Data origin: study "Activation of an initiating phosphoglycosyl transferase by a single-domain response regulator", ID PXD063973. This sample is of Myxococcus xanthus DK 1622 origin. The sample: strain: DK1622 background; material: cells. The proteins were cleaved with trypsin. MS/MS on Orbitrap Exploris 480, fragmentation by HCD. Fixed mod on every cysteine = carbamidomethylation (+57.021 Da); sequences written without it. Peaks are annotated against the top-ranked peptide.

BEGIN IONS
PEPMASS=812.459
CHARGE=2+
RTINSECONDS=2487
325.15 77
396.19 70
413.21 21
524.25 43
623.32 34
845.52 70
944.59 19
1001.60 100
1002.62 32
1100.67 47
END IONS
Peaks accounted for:
- 845.52: y7
- 944.59: y8
- 1001.60: y9
- 1100.67: y10
- 325.15: b4
- 396.19: b5
- 524.25: b6
- 623.32: b7
Candidate sequences:
#1 [Gln->pyro-Glu]-QVGGAQVGVPILVEFK (confidence 0.90)
Chemical formula: C76H122N18O21; Calculated mass: 1622.9032 Da; From protein: PilN (pilN, Q306N5); Protein positions: 201-216; Neutral mass: 1622.903 Da; Stretches of unproven order: Q1-G4, P10-K16